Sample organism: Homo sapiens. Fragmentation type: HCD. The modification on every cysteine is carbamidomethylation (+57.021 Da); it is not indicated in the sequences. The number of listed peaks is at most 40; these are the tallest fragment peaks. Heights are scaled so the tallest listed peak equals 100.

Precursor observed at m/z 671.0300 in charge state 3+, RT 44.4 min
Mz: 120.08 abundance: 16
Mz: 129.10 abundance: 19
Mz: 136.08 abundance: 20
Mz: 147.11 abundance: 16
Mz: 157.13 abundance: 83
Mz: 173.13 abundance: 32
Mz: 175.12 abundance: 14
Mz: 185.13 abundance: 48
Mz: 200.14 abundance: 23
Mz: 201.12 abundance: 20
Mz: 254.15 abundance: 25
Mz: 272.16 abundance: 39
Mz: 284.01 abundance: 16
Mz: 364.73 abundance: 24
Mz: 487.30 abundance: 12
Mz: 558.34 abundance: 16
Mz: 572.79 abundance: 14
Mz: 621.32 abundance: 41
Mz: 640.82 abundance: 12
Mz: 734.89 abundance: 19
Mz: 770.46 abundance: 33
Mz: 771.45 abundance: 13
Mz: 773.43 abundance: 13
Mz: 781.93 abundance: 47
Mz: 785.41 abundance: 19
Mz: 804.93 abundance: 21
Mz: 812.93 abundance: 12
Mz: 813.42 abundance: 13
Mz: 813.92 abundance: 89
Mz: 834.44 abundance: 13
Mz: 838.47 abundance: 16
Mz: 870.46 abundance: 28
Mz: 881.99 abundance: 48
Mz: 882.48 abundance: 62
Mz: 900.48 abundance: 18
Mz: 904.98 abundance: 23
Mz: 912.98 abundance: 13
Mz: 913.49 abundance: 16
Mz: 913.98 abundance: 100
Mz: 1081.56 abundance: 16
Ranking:
1. AISLGTARPPPSM[Oxidation]SAAGLAAR: confident, 99%
Error: +0.1 ppm
Share of listed intensity explained: 76%
Species: Homo sapiens
Precursor neutral mass: 2010.068 Da
Ions assigned: 175.12 is y1; 487.30 is y5; 558.34 is y6; 572.79 is y12(2+); 621.32 is y13(2+); 734.89 is y15(2+); 785.41 is y16(2+); 813.92 is y17(2+); 870.46 is y18(2+); 913.98 is y19(2+); 185.13 is b2; 272.16 is b3; 770.46 is b8; 781.93 is y17-CH4SO(2+); 804.93 is y17-H2O(2+); 838.47 is y18-CH4SO(2+); 881.99 is y19-CH4SO(2+); 904.98 is y19-H2O(2+); 254.15 is b3-H2O; 157.13 is a2; 173.13 is IS-CO internal; 201.12 is IS internal; 882.48 is y19-CH4SO(2+) iso1